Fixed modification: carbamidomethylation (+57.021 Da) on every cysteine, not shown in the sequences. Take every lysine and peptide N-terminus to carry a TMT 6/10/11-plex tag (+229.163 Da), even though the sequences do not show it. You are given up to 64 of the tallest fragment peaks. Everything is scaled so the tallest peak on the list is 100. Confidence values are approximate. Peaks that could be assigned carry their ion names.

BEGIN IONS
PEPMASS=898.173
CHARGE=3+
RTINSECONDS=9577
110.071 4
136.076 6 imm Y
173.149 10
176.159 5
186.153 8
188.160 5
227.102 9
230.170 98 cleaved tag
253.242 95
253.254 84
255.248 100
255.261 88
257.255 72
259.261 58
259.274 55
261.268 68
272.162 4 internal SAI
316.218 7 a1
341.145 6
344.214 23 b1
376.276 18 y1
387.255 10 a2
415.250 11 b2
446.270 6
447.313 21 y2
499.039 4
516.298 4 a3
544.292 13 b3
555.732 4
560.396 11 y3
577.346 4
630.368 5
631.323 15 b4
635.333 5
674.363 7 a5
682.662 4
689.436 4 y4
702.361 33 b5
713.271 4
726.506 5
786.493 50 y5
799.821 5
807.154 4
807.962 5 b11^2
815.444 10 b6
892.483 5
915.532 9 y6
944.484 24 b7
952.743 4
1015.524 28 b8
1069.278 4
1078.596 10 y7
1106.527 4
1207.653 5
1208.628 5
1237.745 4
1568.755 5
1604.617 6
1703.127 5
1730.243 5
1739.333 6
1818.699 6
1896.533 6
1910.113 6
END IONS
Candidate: NAESAIEALKEYEPEIAK
P(correct): 99%
Theoretical neutral mass: 2691.4939 Da; Explained intensity: 35%; Backbone bonds with an ion: 15 of 17; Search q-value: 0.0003; Taxon: Mytilus galloprovincialis; Measured neutral mass: 2691.497 Da; Order not fixed by the main ion series: L9-E11

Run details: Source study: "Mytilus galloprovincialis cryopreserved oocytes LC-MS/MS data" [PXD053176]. The sample was taken from Mytilus galloprovincialis. Enzyme used for proteolysis: trypsin. MS instrument: LTQ Orbitrap Elite.